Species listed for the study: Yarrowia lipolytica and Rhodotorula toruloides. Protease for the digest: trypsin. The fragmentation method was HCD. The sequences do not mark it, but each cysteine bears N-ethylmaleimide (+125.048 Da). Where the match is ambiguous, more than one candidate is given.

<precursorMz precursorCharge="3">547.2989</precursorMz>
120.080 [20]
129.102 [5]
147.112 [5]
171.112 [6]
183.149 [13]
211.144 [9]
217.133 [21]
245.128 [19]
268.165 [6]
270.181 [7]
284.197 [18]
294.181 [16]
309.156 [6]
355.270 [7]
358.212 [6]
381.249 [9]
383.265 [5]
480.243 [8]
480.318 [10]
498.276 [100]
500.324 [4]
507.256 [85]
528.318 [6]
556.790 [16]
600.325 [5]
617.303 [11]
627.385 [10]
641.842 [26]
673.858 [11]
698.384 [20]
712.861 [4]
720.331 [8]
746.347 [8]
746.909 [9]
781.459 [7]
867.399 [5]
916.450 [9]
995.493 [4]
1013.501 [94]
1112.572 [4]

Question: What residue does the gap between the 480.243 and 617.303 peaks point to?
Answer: The spacing of 137.060 matches histidine (H), whose residue mass is 137.059.

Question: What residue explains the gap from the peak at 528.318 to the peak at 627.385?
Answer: The spacing of 99.067 matches valine (V), whose residue mass is 99.068.

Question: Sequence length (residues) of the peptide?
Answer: Residue count: 15.

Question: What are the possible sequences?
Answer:
1. FPLGLVPGLEHGEFK (99%)

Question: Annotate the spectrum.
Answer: 147.112 [y1], 294.181 [y2], 480.243 [y4], 617.303 [y5], 309.156 [y5²⁺], 746.347 [y6], 916.450 [y8], 1013.501 [y9], 507.256 [y9²⁺], 1112.572 [y10], 556.790 [y10²⁺], 641.842 [y12²⁺], 698.384 [y13²⁺], 746.909 [y14²⁺], 498.276 [y14³⁺], 245.128 [b2], 358.212 [b3], 528.318 [b5], 627.385 [b6], 781.459 [b8], 673.858 [b13²⁺], 129.102 [y1-H2O], 995.493 [y9-H2O], 217.133 [a2], 500.324 [a5], 171.112 [internal LG], 183.149 [internal PL-CO], 211.144 [internal PL], 268.165 [internal PLG], 270.181 [internal GLV], 284.197 [internal LGL], 381.249 [internal PLGL], 383.265 [internal LGLV], 480.318 [internal PLGLV], 120.080 [immonium F]